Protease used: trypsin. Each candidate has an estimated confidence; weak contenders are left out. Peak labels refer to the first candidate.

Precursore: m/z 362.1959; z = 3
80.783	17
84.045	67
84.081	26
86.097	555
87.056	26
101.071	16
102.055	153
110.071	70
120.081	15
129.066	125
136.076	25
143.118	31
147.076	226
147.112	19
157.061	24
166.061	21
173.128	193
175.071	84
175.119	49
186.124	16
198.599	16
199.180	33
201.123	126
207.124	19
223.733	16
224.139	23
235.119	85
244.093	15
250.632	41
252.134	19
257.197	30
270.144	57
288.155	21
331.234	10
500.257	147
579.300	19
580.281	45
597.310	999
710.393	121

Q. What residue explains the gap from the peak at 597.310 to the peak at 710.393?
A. Observed 113.083, residue mass 113.084, matched to leucine or isoleucine (L/I).

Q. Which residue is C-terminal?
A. Arginine, i.e. R.

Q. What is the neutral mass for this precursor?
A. The calculation (m/z − 1.00728) × 3 returns 1083.566 Da.

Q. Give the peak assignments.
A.
y1: 175.119
y4: 500.257
y4++: 250.632
y5: 597.310
y6: 710.393
b2: 175.071
y5-H2O: 579.300
y5-NH3: 580.281
b2-H2O: 157.061
b3-H2O: 244.093
a2: 147.076
int(SI-CO): 173.128
int(SI): 201.123
int(PH-CO): 207.124
int(PH): 235.119
int(SSI-H2O): 270.144
int(SSI): 288.155
immonium L/I: 86.097
immonium H: 110.071

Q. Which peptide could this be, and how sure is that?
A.
* SSSIIPHSTR: 99%

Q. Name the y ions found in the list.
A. y1, y4, y5 and y6.

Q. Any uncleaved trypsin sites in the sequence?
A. None were missed.

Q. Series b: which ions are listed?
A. b2.